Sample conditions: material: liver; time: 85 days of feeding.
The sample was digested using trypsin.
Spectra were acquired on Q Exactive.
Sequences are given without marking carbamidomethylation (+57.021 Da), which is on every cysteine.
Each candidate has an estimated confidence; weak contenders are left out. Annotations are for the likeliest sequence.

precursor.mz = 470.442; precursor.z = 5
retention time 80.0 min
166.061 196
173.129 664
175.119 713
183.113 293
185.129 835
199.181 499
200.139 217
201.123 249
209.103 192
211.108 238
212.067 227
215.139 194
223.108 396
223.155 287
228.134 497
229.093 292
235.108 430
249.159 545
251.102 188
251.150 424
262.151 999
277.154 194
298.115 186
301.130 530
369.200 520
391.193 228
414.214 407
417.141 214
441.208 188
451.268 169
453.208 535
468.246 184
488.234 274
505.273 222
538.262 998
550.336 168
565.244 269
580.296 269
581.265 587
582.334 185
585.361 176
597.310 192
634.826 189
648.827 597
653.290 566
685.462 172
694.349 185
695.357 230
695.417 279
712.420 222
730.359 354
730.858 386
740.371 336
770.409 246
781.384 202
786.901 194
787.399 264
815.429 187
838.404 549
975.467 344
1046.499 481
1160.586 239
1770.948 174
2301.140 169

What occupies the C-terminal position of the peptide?
R, arginine.

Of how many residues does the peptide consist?
20 residues in total.

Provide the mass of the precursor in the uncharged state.
2347.174 Da, obtained as 5 × (m/z − 1.00728).

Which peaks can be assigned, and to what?
175.119: y1, 262.151: y2, 391.193: y3, 538.262: y4, 653.290: y5, 781.384: y6, 838.404: y7, 975.467: y8, 488.234: y8++, 1046.499: y9, 580.296: y10++, 648.827: y11++, 730.359: y12++, 786.901: y13++, 185.129: b2, 414.214: internal LYH, 730.858: y12++ iso1, 787.399: y13++ iso1

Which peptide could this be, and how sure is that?
ALLNNSYLYHLAHGKDFESR
Estimated confidence: 99%

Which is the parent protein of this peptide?
Dihydrolipoyl dehydrogenase (dldh, A0A8P4GCD7), residues 89 to 108.